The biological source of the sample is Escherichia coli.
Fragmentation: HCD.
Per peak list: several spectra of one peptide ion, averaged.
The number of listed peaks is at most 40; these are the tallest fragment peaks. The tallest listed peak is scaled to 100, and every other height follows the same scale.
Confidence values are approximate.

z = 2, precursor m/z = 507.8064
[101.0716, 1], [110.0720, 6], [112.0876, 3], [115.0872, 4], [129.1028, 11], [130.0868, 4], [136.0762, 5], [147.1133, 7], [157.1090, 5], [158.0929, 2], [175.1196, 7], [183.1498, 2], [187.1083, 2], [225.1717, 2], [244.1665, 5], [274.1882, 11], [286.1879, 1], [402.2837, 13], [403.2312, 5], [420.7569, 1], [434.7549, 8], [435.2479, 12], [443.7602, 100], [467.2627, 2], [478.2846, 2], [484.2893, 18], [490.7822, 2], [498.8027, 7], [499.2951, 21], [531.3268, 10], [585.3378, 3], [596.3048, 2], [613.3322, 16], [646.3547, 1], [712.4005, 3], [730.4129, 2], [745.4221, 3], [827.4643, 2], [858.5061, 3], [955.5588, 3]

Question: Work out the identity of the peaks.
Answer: 499.2951 is precursor-NH3++; 484.2893 is b4; 613.3322 is b5; 402.2837 is y3; 129.1028 is y1-H2O; 531.3268 is y4; 434.7549 is b7++; 147.1133 is y1; 498.8027 is precursor-H2O++; 130.0868 is y1-NH3; 712.4005 is b6; 858.5061 is y7; 112.0876 is immonium R-NH3; 745.4221 is y6; 585.3378 is a5; 467.2627 is b4-NH3; 596.3048 is b5-NH3; 286.1879 is y2-NH3; 646.3547 is y5

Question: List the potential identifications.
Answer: RIVDEVRK
Match probability: 0.99
Not ruled out: n/a

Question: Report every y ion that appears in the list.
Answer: y1, y3, y4, y5, y6 and y7.

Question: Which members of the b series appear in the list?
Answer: b4, b5, b6 and b7.

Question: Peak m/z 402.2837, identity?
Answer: Ion: y3. m/z: 402.2837. Corresponds to the last 3 residues (VRK), charge 1+.